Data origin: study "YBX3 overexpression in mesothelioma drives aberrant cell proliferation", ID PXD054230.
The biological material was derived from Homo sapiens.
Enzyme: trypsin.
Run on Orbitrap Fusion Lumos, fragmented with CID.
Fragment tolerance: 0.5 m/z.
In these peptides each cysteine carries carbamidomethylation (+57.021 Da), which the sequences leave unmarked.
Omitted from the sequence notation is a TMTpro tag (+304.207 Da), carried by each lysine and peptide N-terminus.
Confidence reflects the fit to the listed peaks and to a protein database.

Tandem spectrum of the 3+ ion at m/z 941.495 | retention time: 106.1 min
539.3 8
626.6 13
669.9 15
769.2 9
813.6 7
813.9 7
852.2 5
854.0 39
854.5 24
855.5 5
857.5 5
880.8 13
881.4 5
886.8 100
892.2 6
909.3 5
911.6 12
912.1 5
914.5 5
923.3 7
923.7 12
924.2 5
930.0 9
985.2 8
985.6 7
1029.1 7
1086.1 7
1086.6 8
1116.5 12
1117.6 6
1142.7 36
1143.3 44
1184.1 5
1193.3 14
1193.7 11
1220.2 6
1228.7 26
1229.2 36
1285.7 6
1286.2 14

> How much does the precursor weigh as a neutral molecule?
Computed: 2821.463 Da. Method: (m/z − 1.00728) × 3.

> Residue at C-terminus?
That is phenylalanine (F).

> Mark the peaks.
539.3 = y5, 1116.5 = y10, 626.6 = b6²⁺, 669.9 = b7²⁺ +S, 769.2 = b9²⁺ +PT, 911.6 = b12²⁺ +GID, 985.2 = b13²⁺ +F, 1086.1 = b15²⁺ +SD, 1142.7 = b16²⁺ +I, 1193.3 = b17²⁺ +T, 1228.7 = b18²⁺ +A, 1285.7 = b19²⁺ +N, 1184.1 = b17-H2O²⁺, 854.0 = b11²⁺ or y8, 1117.6 = y10 iso1

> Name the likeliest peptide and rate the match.
QKTGLDSPTGIDFSDITANSF
Match probability: 0.99

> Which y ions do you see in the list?
y5 and y10.

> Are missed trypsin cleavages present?
The missed-cleavage count is 1, with no cut after K2.